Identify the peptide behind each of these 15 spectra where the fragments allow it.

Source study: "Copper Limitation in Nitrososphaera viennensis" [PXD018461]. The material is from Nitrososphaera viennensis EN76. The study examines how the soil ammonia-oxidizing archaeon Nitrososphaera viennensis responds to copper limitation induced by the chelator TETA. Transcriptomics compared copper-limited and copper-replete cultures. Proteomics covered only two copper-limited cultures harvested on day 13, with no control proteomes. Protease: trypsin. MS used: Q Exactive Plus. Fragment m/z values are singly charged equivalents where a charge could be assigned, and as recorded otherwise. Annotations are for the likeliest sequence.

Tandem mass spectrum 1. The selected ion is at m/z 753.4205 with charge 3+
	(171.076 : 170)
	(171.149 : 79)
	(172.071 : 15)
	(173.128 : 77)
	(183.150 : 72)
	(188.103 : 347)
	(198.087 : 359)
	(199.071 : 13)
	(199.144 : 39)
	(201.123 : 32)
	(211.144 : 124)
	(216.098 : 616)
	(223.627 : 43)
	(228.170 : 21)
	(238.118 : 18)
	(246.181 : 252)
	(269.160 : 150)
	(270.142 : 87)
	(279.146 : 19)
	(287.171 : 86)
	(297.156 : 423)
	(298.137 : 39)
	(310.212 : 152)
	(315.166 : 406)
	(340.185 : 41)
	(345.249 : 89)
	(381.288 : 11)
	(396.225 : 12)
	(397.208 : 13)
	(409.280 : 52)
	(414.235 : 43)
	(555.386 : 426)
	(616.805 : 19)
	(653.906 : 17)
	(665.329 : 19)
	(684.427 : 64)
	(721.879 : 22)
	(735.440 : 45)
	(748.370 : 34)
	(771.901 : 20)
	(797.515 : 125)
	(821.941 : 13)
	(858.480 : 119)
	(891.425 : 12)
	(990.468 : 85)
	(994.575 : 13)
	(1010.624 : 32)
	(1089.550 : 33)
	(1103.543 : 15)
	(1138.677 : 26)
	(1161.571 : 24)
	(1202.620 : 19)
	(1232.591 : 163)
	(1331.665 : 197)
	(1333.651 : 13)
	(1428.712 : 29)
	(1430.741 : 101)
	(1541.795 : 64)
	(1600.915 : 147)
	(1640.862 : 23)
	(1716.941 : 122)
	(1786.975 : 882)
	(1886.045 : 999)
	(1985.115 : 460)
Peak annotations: no assignments
Sequences that fit: none found

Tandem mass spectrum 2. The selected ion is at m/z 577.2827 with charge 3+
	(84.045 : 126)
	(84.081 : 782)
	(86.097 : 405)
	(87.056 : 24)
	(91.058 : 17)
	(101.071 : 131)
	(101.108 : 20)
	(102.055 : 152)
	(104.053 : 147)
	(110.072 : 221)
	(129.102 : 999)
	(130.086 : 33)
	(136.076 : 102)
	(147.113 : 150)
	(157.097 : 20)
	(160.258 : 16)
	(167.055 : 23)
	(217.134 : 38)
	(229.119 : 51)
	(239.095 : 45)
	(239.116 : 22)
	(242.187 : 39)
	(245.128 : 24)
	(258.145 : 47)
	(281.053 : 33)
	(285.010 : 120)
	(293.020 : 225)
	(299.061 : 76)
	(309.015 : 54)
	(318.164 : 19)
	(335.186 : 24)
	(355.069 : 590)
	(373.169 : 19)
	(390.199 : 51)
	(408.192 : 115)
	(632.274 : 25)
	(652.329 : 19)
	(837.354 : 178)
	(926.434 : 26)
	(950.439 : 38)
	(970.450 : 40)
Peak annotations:
147.11 y1 +K
390.20 y3 +NE
837.35 y7
950.44 y8 +L
652.33 b6
129.10 y1-H2O
130.09 y1-NH3
258.15 y2-H2O
373.17 y3-NH3
632.27 y5-NH3
318.16 b6-NH3++
101.11 a1
84.05 immonium E-H2O
84.08 immonium K-NH3
86.10 immonium L/I
87.06 immonium N
101.07 immonium Q
102.06 immonium E
104.05 immonium M
110.07 immonium H
Sequences that fit:
1. KGVTHEQLGMQMNEK [0.90]
Monoisotopic mass: 1728.8287 Da; Share of listed intensity explained: 68%; Bonds covered: 5 of 14; Order not shown by the fragments: K1-E6, G9-M12, N13-E14

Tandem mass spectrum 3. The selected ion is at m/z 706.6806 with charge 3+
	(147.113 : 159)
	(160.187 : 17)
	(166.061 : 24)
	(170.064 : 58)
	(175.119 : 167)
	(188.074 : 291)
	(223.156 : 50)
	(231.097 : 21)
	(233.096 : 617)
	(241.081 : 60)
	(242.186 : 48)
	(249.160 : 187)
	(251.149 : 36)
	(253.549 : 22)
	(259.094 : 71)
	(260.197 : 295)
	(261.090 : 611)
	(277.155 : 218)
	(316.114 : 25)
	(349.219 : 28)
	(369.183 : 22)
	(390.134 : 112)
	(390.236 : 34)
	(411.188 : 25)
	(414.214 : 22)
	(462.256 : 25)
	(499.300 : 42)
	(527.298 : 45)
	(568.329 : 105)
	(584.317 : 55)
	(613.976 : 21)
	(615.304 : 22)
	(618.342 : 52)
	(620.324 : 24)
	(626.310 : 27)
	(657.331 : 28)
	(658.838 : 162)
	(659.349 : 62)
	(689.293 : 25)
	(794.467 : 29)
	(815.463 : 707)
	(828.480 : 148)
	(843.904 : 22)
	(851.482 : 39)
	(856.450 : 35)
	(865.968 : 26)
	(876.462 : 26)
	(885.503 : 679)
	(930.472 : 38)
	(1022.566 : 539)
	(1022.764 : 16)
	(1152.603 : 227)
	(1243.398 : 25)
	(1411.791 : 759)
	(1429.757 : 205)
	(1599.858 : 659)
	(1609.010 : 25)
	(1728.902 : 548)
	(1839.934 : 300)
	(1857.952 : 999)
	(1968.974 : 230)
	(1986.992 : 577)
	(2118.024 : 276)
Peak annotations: no assignments
Sequences that fit: unknown

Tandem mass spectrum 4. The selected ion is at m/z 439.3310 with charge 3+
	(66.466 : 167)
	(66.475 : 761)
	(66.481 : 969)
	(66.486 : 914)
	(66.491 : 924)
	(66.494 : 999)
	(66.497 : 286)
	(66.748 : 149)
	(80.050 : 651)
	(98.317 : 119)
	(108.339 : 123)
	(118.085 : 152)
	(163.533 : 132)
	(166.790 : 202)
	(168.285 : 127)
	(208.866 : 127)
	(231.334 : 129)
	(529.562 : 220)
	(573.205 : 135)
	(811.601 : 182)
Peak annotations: no assignments
Sequences that fit: none found

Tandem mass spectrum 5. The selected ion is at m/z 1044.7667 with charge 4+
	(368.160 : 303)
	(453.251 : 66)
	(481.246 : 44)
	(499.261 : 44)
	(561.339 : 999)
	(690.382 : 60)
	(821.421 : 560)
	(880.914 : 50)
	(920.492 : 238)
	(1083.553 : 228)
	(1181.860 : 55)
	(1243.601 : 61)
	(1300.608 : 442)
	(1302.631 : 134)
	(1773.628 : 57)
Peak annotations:
561.34 y5
690.38 y6 +E
821.42 y7 +M
920.49 y8 +V
1083.55 y9 +Y
1300.61 y11 +GC[Carbamidomethyl]
368.16 b3 +YGF
481.25 b4 +I
453.25 a4
Sequences that fit:
1. YGFIDVDGSDITGWREKPEISGLINIGC[Carbamidomethyl]YVMEPGFLK [0.90]
Monoisotopic mass: 4175.0384 Da; Share of listed intensity explained: 88%; Bonds covered: 8 of 36; Order not shown by the fragments: Y1-F3, D5-I26, G27-C28, P33-K37

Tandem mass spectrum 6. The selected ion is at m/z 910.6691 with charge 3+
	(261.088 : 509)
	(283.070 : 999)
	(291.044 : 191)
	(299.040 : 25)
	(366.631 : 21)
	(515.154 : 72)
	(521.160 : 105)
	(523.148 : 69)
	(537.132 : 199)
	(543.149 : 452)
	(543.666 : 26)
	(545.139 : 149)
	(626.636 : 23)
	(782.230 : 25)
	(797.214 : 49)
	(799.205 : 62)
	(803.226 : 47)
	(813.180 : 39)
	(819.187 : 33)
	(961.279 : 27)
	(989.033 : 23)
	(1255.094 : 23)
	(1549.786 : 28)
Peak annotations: no assignments
Sequences that fit: no reliable match

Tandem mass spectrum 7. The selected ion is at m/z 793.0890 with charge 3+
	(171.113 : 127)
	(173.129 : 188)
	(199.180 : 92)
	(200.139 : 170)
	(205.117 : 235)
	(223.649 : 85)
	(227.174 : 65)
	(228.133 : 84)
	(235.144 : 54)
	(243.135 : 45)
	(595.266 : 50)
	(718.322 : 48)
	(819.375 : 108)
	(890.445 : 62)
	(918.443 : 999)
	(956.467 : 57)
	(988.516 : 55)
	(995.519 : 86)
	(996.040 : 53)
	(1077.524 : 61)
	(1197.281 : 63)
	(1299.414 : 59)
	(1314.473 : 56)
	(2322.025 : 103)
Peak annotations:
205.12 y2 +VS
819.38 b7
918.44 b8 +V
173.13 a2
890.45 a8
171.11 internal-AV
200.14 internal-VQ-CO
228.13 internal-VQ
Sequences that fit:
1. SIQEHSHVPVQENKLYVIAVS [0.60]
2. other [0.40]

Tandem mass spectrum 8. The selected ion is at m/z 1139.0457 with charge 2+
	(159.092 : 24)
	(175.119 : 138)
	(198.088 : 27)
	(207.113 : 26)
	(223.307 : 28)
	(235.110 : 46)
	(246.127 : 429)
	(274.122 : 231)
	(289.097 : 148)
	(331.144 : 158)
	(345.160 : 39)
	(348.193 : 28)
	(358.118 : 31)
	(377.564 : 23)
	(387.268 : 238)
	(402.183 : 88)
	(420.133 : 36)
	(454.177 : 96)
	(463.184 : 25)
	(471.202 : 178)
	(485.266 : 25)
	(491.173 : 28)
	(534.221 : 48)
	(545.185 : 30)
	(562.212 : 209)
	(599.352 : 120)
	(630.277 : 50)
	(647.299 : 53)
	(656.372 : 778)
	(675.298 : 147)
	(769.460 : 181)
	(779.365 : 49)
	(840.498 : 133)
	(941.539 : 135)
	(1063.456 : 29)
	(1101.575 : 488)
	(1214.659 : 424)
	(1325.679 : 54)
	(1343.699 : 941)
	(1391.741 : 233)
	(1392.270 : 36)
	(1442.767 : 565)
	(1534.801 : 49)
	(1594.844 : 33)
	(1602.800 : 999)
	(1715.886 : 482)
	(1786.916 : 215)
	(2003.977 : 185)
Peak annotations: no assignments
Sequences that fit: no confident match

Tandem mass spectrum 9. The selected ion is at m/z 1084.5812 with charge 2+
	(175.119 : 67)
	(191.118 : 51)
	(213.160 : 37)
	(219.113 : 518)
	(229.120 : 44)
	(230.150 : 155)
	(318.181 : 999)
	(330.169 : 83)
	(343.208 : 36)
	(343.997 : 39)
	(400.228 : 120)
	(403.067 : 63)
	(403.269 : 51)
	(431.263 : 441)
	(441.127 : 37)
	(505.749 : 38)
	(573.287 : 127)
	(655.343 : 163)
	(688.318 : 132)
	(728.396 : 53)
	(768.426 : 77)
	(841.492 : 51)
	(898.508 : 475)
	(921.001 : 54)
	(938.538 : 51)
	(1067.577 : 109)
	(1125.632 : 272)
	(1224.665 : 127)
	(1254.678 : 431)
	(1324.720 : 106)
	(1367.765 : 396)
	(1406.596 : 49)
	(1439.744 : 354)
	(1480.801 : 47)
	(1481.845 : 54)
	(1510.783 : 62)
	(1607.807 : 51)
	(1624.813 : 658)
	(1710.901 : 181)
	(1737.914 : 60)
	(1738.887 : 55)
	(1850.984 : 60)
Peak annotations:
655.34 y5
768.43 y6 +L
938.54 y8 +GL
1067.58 y9 +E
1324.72 y12 +TGV
1439.74 y13 +D
1510.78 y14 +A
1624.81 y15 +N
1737.91 y16 +I
1850.98 y17 +L
219.11 b2 +AF
318.18 b3 +V
431.26 b4 +L
1607.81 y15-NH3
191.12 a2
403.27 a4
213.16 internal-VL
Sequences that fit:
1. AFVLINADTGVEGLLHEEIK [0.99]
Monoisotopic mass: 2167.1525 Da; Share of listed intensity explained: 55%; Bonds covered: 11 of 19; Order not shown by the fragments: A1-F2, T9-V11, G13-L14, H16-K20
Probably co-isolated: DLTKDDILENIGLTNLGPAR (2+), giving y1 175.12, b2 229.12, b3 330.17, y3 343.21, b5 573.29, b6 688.32, y8 841.49, y9 898.51, y12 1254.68, y13 1367.77, y16 1710.90

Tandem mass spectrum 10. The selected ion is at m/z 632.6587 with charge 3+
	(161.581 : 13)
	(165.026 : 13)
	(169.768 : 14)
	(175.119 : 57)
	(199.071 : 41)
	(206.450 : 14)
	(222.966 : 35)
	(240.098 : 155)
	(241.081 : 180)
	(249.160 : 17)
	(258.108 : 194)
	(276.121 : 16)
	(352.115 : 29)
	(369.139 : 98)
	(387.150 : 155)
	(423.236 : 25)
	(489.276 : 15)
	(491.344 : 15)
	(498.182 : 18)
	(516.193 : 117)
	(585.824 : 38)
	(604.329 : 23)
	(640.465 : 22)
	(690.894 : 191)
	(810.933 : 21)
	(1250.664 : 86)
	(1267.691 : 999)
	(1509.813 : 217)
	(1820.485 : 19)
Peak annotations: no assignments
Sequences that fit: unidentified

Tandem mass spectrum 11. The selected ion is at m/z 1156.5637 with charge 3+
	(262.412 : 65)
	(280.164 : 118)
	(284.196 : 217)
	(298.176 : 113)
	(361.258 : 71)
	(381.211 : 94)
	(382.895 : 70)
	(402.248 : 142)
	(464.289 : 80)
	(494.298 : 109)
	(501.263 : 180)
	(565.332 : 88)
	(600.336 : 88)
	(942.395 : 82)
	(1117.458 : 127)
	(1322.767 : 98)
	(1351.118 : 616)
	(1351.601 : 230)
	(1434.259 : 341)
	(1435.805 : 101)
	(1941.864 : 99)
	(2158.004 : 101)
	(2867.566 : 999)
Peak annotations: no assignments
Sequences that fit: unidentified

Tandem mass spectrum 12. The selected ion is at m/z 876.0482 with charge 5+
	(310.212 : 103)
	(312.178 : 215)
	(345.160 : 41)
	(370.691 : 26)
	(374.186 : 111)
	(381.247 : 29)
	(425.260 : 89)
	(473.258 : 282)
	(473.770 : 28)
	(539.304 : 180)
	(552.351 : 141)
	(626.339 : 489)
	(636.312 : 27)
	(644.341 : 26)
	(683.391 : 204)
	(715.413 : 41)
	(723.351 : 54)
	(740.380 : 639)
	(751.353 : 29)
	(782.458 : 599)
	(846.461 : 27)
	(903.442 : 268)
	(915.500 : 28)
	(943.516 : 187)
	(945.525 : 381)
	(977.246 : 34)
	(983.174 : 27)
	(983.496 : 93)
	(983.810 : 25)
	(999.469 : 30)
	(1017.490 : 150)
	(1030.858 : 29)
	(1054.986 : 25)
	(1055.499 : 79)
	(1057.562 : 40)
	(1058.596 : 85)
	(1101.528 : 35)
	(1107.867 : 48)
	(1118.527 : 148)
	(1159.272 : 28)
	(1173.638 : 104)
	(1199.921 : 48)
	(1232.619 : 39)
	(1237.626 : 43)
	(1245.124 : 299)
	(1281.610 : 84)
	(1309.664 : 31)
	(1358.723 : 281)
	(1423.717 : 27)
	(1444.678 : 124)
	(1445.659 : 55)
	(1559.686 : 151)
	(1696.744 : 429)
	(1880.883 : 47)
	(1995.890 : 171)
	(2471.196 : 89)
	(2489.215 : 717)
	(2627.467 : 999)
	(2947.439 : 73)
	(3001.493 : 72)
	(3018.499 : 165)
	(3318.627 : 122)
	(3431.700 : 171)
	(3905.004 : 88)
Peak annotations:
312.18 y2 +HR
425.26 y3 +I
539.30 y4 +N
626.34 y5 +S
740.38 y6 +N
370.69 y6++
903.44 y7 +Y
1017.49 y8 +N
1118.53 y9 +T
1281.61 y10 +Y
1444.68 y11 +Y
1559.69 y12 +D
1696.74 y13 +H
1880.88 y15 +AI
1995.89 y16 +D
1054.99 y17++ +I
2489.22 y21
1245.12 y21++
1423.72 y24++ +TQK
2947.44 y25 +T
983.17 y25+++
3018.50 y26 +A
3318.63 y29 +DNA
3431.70 y30 +L
345.16 b4
473.26 b5 +K
683.39 b7 +PL
782.46 b8 +V
945.53 b9 +Y
1058.60 b10 +L
1173.64 b11 +D
644.34 b12++ +N
1358.72 b13 +A
723.35 y6-NH3
999.47 y8-H2O
1101.53 y9-NH3
2471.20 y21-H2O
3001.49 y26-NH3
310.21 internal-PLV
374.19 internal-MGGK
381.25 internal-PLAV
Sequences that fit:
1. VMGGKPLVYLDNAATTQKPLAVIDAIHDYYTNYNSNIHR [0.99]
Monoisotopic mass: 4375.2059 Da; Share of listed intensity explained: 77%; Bonds covered: 27 of 38; Order not shown by the fragments: V1-G4, P6-L7, T16-K18, P19-V22, A25-I26, H38-R39

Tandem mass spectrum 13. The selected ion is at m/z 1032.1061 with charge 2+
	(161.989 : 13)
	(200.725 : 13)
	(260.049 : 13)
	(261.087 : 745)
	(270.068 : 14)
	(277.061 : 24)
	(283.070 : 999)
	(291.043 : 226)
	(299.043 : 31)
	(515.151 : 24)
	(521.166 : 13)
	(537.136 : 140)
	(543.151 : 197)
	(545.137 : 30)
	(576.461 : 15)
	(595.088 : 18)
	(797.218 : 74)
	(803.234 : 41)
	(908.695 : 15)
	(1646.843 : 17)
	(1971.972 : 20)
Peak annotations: no assignments
Sequences that fit: unidentified

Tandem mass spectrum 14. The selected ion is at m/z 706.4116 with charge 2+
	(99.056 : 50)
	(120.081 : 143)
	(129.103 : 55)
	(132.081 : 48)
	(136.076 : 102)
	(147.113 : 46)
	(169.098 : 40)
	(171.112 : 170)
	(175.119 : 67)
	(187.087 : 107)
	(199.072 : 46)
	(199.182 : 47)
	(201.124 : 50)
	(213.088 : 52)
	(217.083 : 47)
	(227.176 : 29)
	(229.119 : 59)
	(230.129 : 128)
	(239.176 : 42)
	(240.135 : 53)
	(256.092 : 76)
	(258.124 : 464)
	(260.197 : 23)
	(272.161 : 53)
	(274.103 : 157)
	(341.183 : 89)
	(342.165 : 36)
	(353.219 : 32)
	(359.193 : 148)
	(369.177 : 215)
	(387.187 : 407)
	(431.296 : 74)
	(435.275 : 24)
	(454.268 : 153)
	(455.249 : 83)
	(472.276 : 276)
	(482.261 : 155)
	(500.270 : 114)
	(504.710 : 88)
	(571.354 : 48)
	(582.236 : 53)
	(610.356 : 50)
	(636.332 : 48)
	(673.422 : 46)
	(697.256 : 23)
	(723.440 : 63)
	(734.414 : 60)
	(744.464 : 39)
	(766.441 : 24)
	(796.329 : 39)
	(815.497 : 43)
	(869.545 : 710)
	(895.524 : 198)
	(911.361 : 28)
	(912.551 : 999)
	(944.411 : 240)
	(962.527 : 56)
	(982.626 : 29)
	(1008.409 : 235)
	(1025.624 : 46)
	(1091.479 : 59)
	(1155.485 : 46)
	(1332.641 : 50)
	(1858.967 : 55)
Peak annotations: no assignments
Sequences that fit: unassigned

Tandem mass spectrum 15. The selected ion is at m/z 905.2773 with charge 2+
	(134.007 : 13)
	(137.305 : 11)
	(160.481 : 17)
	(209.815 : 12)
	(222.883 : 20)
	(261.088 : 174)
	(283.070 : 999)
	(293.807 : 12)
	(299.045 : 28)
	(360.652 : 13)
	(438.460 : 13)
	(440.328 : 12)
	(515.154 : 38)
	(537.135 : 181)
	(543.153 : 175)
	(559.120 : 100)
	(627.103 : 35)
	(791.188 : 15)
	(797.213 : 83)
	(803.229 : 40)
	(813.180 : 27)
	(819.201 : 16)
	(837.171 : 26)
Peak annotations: no assignments
Sequences that fit: unassigned